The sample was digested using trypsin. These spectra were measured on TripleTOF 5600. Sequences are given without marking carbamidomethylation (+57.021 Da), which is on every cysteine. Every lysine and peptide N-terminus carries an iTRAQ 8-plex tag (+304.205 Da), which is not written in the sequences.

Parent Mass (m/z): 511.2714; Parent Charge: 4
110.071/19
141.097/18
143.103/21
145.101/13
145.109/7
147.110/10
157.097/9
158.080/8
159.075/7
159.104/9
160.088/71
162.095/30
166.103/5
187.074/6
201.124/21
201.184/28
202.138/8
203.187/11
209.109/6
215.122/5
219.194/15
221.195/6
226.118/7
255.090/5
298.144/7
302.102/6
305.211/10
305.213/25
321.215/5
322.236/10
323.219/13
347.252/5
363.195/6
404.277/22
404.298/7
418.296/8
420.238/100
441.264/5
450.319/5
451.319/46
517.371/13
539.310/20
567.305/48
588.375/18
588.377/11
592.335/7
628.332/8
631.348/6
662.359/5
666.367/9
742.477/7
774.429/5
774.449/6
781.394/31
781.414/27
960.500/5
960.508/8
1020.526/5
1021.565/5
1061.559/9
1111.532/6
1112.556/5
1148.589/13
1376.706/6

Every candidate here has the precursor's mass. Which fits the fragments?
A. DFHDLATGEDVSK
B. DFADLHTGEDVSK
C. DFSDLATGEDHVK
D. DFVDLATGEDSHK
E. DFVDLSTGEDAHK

Choose E, DFVDLSTGEDAHK.

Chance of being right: 0.99
Ion assignments:
mz,ion
110.071,immonium H
305.213,intact tag
420.238,b1+
451.319,y1+
539.310,a2+
567.305,b2+
588.377,y2+
631.348,y9++
666.367,b3+
774.449,y4+
781.394,b4+
960.508,y6+
1061.559,y7+
1148.589,y8+
1376.706,y10+